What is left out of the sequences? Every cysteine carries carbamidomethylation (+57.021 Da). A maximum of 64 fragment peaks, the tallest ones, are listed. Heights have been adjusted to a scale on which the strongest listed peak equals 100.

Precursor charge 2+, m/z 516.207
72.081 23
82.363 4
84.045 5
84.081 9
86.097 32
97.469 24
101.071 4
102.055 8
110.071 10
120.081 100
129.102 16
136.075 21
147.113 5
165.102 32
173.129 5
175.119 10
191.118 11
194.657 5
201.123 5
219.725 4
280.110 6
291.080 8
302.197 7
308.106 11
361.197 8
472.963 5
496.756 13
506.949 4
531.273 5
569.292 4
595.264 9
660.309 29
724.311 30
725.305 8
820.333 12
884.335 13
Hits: {"FCESM[Oxidation]WR": 0.99}
PTMs: oxidation on M5 | Chemical formula: C44H62N12O13S2
Matched peaks:
72.081 23 none
82.363 4 none
84.045 5 Imm-E-18
84.081 9 none
86.097 32 none
97.469 24 none
101.071 4 none
102.055 8 Imm-E
110.071 10 none
120.081 100 Imm-F
129.102 16 none
136.075 21 none
147.113 5 none
165.102 32 none
173.129 5 none
175.119 10 y_1
191.118 11 none
194.657 5 none
201.123 5 none
219.725 4 none
280.110 6 a_2
291.080 8 none
302.197 7 none
308.106 11 b_2
361.197 8 y_2
472.963 5 none
496.756 13 none
506.949 4 none
531.273 5 y_4-64
569.292 4 none
595.264 9 y_4
660.309 29 y_5-64
724.311 30 y_5
725.305 8 y_5 isotope
820.333 12 y_6-64
884.335 13 y_6

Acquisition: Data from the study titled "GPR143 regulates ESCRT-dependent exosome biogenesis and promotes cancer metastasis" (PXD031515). The sample was taken from Homo sapiens. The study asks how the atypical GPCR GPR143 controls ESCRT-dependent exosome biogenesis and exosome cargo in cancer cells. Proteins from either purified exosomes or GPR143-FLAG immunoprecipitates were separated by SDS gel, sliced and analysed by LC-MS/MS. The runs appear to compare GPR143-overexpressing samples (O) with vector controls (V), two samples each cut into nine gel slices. Instrument: Q Exactive.